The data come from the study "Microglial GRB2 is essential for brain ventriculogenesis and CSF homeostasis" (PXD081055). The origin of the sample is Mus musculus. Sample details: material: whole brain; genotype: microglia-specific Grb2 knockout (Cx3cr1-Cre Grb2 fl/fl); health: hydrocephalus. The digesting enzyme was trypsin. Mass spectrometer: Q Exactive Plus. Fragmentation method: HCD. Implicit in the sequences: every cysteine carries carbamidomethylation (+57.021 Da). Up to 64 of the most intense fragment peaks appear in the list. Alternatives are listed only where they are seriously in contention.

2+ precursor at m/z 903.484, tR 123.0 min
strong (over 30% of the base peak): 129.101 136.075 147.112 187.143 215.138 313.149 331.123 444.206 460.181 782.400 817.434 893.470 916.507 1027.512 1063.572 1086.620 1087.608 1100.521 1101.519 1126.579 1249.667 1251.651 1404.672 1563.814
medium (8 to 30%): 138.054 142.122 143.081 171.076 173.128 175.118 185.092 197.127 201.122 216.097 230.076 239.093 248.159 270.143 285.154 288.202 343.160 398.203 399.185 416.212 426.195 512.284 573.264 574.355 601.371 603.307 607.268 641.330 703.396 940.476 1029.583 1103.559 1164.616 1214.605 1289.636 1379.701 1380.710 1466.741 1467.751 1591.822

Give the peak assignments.
147.112: y1 +K
574.355: y5
703.396: y6 +E
817.434: y7 +N
916.507: y8 +V
1029.583: y9 +I
1086.620: y10 +G
1249.667: y11 +Y
1591.822: y15
215.138: b2 +IT
444.206: b5 +GGD
1103.559: b11
129.101: y1-H2O
197.127: b2-H2O
426.195: b5-H2O
1214.605: b12-H2O
187.143: a2
416.212: a5
216.097: int(TGG)
230.076: int(GGD)
331.123: int(ENS)
343.160: int(VNE)
136.075: immonium Y

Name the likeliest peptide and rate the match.
1) ITGGDIYGIVNENSLIK, confident, 99%